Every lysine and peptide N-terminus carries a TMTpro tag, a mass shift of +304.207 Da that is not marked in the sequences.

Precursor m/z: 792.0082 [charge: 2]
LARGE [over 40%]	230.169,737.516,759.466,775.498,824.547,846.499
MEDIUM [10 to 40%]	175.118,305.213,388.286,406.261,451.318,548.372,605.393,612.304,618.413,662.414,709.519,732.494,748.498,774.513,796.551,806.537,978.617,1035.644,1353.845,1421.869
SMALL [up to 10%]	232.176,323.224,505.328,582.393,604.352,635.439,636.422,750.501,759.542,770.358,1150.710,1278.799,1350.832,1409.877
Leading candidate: KSPGGPK
ID confidence: near certain, 99%
Modified residues: only the fixed ones
Chemical formula: C53[13C]21H126N12[15N]6O18
Monoisotopic mass: 1582.0024 Da
Error: -0.4 ppm
Share of listed intensity explained: 49%
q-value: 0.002
Organism: Mus musculus
Precursor neutral mass: 1582.002 Da
Order taken from the database: none
Peak annotations:
451.318	y1 +K
548.372	y2 +P
605.393	y3 +G
662.414	y4 +G
759.466	y5 +P
846.499	y6 +S
737.516	b1 +K
824.547	b2 +S
978.617	b4 +PG
1035.644	b5 +G
806.537	b2-H2O
709.519	a1
796.551	a2
305.213	intact tag

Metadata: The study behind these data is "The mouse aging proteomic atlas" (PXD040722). Organism(s): Mus musculus. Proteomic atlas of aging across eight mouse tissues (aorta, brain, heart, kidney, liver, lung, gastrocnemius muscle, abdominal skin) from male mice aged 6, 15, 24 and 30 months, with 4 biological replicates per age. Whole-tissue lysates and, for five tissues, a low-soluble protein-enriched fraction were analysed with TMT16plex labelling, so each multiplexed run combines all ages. The sample: strain: C57BL/6J; genotype: wild type; mixed in run: ages 6, 15, 24 and 30 months. For digestion, trypsin was used. The experiment used Orbitrap Fusion Lumos as its mass spectrometer.